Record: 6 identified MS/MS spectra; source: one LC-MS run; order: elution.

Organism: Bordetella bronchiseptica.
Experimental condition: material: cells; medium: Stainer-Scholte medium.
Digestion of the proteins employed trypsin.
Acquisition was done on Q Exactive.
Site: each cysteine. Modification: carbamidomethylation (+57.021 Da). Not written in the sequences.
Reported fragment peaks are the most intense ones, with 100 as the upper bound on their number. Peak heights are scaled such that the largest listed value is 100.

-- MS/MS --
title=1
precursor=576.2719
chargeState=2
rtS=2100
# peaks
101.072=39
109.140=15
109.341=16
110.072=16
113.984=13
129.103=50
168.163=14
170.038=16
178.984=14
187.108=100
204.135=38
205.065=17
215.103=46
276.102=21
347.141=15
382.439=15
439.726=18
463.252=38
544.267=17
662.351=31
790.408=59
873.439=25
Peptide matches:
1. DVM(ox)GAAQTGTGK | 90%
Modifications: oxidation on M3 | Share of listed intensity explained: 75% | Backbone bonds with an ion: 5 of 11 | Protein: DEAD/DEAH box helicase (L490_3800, A0ABR4RAI9) | Order not shown by the fragments: D1-V2, G4-A5, A6-Q7, T8-T10, G11-K12
Peak labels:
101.07: imm Q
129.10: y1-H2O
187.11: a2
204.14: y2
205.07: M(ox)G internal
215.10: b2
276.10: M(ox)GA internal
347.14: M(ox)GAA internal
463.25: y5
662.35: y7
790.41: y9
873.44: y10-CH4SO

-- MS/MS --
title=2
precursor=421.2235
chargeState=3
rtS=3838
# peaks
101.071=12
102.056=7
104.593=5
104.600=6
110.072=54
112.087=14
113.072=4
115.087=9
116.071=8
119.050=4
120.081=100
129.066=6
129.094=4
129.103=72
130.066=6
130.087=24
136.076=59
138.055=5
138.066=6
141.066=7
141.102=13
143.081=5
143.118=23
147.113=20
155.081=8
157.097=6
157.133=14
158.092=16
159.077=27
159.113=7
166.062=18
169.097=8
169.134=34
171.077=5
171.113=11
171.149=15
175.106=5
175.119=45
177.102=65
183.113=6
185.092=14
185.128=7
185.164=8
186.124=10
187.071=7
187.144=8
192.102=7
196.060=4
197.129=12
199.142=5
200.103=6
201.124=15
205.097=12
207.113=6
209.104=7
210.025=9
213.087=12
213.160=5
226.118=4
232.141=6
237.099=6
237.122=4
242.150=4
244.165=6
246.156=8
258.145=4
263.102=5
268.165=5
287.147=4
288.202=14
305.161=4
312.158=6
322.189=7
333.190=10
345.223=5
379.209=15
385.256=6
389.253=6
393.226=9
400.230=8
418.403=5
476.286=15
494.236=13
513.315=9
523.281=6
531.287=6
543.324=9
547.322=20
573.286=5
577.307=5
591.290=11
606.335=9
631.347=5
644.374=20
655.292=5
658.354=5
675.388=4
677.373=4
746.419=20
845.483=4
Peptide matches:
1. GFDPVAQASGGKK | 99%
Modifications: none | Share of listed intensity explained: 31% | Backbone bonds with an ion: 8 of 12 | Protein: Fimbrial subunit protein (fimN, A0A0H3LPK1) | Order not shown by the fragments: G1-F2, D3-P4, G10-K12
Peak labels:
101.07: imm Q
120.08: imm F
129.10: y1-H2O
130.09: y1-NH3
147.11: y1
177.10: a2
205.10: b2
268.17: PVA internal
312.16: DPV internal
389.25: y4
476.29: y5
547.32: y6
658.35: y7-NH3
675.39: y7
746.42: y8
845.48: y9

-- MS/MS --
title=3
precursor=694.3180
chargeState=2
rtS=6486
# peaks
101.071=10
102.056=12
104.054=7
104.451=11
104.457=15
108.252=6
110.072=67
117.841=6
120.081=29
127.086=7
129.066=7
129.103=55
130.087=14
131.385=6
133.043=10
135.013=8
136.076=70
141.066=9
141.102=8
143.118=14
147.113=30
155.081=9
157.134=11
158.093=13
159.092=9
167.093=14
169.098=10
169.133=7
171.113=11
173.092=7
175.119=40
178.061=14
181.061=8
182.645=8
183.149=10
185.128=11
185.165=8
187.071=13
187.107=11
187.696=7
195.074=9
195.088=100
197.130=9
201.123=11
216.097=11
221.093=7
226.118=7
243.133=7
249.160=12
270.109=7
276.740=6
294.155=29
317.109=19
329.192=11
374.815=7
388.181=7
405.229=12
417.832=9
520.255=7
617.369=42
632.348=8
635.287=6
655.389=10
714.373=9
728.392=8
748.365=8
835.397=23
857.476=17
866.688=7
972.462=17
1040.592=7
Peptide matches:
1. DSGGVHSLDDVMR | 99%
Modifications: none | Share of listed intensity explained: 23% | Backbone bonds with an ion: 8 of 12 | Protein: Peptidase, M61 glycyl aminopeptidase family protein (L490_4441, A0ABR4RLR6) | Order not shown by the fragments: D1-G4, V11-M12
Peak labels:
104.05: imm M
110.07: imm H
158.09: y1-NH3
175.12: y1
294.16: GVH internal
317.11: b4
405.23: y3
520.26: y4
635.29: y5
748.37: y6
835.40: y7
972.46: y8

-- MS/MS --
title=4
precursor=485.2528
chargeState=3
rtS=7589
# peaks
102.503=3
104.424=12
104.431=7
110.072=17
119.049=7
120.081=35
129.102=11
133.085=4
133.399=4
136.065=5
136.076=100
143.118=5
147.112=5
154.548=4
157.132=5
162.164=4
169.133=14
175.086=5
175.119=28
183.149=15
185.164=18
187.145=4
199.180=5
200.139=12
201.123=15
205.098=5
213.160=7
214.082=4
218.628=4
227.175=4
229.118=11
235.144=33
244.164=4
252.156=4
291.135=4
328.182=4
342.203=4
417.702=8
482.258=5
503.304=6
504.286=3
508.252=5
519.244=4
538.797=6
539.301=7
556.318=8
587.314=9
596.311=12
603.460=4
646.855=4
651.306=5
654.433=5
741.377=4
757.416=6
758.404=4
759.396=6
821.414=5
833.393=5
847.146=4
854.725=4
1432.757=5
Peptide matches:
1. YVDLIMTDATRR | 90%
Modifications: none | Share of listed intensity explained: 37% | Backbone bonds with an ion: 5 of 11 | Protein: Lysine--tRNA ligase (lysS, Q7WK46) | Order not shown by the fragments: Y1-V2, I5-D8, A9-R11
Peak labels:
136.08: imm Y
175.12: y1
235.14: a2
252.16: y4^2
342.20: DLI internal
482.26: y8^2
503.30: y4
538.80: y9^2
539.30: y9^2 M+1
596.31: y10^2
833.39: y7-NH3

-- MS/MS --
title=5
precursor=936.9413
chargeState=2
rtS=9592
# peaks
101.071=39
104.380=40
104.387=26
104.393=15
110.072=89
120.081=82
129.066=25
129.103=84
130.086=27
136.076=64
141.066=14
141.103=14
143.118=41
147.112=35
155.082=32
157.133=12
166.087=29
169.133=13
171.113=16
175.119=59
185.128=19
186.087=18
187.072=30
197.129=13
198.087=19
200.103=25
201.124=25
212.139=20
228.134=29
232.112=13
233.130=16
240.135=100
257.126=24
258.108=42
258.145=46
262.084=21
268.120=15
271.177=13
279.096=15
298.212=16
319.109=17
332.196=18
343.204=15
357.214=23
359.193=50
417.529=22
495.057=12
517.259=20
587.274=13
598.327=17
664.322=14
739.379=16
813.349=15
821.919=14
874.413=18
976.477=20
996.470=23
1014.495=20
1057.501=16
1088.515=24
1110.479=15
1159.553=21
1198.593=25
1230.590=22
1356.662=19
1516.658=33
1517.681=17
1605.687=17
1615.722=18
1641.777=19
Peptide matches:
1. GTVVCGTTTGFAGFSAPDK | 99%
Modifications: only the fixed ones | Share of listed intensity explained: 34% | Backbone bonds with an ion: 9 of 18 | Protein: General L-amino acid-binding periplasmic protein AapJ (aapJ_3, A0ABR4RH99) | Order not shown by the fragments: G1-V3, G6-T7, G10-G13, S15-A16, P17-D18
Peak labels:
120.08: imm F
129.10: y1-H2O
130.09: y1-NH3
141.07: b2-H2O
147.11: y1
240.14: b3-H2O
258.15: b3
319.11: CGT internal
357.21: b4
359.19: y3
517.26: y5
664.32: y6
996.47: y10
1198.59: y12
1356.66: y14
1516.66: y15
1615.72: y16

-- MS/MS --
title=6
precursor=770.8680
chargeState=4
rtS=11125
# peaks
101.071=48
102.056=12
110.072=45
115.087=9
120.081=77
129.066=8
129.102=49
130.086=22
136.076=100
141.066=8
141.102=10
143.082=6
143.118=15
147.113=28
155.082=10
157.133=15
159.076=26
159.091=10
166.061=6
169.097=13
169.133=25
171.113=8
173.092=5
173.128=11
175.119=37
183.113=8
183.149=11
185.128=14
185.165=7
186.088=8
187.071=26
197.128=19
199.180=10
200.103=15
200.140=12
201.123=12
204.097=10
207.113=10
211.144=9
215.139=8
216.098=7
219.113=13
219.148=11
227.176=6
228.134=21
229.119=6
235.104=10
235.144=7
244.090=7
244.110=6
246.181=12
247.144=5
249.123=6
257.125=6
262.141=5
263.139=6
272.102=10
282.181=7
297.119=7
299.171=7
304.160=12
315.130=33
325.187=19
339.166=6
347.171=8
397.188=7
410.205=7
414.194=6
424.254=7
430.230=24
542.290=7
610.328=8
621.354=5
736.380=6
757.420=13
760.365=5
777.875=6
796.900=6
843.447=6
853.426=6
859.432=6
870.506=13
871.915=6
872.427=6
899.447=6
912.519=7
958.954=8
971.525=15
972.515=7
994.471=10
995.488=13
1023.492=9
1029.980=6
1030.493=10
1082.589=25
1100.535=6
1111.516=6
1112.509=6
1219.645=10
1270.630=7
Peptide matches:
1. DAQVQAFVYAASSSTYGDHPDLPKVEER | 99%
Modifications: none | Share of listed intensity explained: 43% | Backbone bonds with an ion: 16 of 27 | Protein: VI polysaccharide biosynthesis protein VipB/tviC (vipB_2, A0ABR4RJ59) | Order not shown by the fragments: D1-A2, Q5-F7, S14-T15, Y16-D18, P20-D21, P23-E26
Peak labels:
101.07: imm Q
102.06: imm E
110.07: imm H
120.08: imm F
136.08: imm Y
159.08: a2
175.12: y1
187.07: b2
297.12: b3-H2O
299.17: AQV internal
304.16: y2
315.13: b3
347.17: QAF internal
410.21: FVY internal
414.19: b4
610.33: y10^2
757.42: y6
760.37: b7
777.88: y13^2
859.43: b8
870.51: y7
871.92: y15^2
958.95: y17^2
994.47: y18^2
1029.98: y19^2
1082.59: y9
1111.52: y20^2
1219.65: y10